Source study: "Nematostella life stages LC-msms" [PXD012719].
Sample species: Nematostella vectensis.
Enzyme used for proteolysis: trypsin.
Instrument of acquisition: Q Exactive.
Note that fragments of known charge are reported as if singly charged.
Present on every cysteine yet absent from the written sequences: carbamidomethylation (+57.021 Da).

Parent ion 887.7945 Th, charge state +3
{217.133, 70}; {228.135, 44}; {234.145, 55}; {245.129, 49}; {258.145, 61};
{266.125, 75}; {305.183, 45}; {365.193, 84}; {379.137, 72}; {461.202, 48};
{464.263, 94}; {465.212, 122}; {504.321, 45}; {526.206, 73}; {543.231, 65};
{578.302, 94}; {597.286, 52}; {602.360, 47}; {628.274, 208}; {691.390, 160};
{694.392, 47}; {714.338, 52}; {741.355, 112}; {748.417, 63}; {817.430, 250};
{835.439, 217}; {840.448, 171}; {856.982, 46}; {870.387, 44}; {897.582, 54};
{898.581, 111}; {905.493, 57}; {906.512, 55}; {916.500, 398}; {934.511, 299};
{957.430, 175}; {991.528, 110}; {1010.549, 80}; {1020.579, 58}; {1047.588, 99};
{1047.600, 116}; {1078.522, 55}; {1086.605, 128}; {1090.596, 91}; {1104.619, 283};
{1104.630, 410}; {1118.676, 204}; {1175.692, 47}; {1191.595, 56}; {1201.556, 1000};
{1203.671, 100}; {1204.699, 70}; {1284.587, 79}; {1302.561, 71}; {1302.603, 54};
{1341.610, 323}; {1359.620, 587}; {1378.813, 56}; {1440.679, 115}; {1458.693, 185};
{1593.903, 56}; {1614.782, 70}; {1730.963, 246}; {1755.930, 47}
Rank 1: AGHVVNIGSVLGVVGTPFSEIYCASK 99%
PTMs: only the fixed ones
Monoisotopic mass: 2660.3632 Da
Precursor mass error: -0.6 ppm
Intensity explained: 69%
Bonds covered: 20 of 25
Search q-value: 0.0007
Organism: Nematostella vectensis
Order not fixed by the main ion series: A1-H3, P17-F18, S19-E20, S25-K26
Explained peaks:
ion	m/z
PF-CO internal	217.13
NI internal	228.14
y2	234.15
PF internal	245.13
IGS internal	258.15
b3	266.13
y3	305.18
b4	365.19
PFSE internal	461.20
b5	464.26
y4	465.21
b6	578.30
y5	628.27
b7	691.39
y6	741.36
b8	748.42
b9-H2O	817.43
b9	835.44
a10	906.51
b10-H2O	916.50
b10	934.51
y8	957.43
b11	1047.60
b12-H2O	1086.61
b12	1104.62
a13	1175.69
y10	1201.56
b13	1203.67
y11-H2O	1284.59
y11	1302.60
y12-H2O	1341.61
y12	1359.62
y13-H2O	1440.68
y13	1458.69
y15	1614.78